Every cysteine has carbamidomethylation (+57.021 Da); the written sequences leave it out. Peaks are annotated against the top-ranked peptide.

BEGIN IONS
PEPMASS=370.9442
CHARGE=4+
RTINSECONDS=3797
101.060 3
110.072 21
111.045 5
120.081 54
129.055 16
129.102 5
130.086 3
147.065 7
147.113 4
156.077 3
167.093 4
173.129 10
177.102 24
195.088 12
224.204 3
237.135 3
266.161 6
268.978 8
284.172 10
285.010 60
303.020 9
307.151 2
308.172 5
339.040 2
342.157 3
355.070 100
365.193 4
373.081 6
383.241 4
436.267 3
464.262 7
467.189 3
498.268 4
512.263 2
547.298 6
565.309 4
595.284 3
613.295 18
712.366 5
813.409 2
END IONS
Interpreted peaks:
147.11 → y1 +K
284.17 → y2 +H
383.24 → y3 +V
498.27 → y4 +D
613.30 → y5 +D
307.15 → y5²⁺
712.37 → y6 +V
813.41 → y7 +T
512.26 → b5
129.10 → y1-H2O
130.09 → y1-NH3
266.16 → y2-H2O
595.28 → y5-H2O
177.10 → a2
308.17 → internal GHI
342.16 → internal FGH
365.19 → internal GHIG
467.19 → internal DDVH
110.07 → imm H
120.08 → imm F
Interpretation: GFGHIGVTVDDVHK
Confidence in the match: 0.99
Other candidates: n/a
Modifications: none | Monoisotopic mass: 1479.7470 Da | Error: +0.4 ppm | Matched intensity: 40% | Bond coverage: 8 of 13 | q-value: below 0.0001 | Observed mass: 1479.748 Da | Stretches of unproven order: G1-I5, G6-V7

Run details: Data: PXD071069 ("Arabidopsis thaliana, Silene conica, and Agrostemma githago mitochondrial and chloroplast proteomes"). Sample details: organism: Arabidopsis thaliana; strain: Col-0; material: purified chloroplasts from rosette leaves; time: about 9 weeks after sowing; medium: potting mix, short day (10 h light); extract: PreOmics iST lysis, S-trap tryptic digest. The protease here was trypsin. MS2 spectra: HCD, acquired on Q Exactive HF.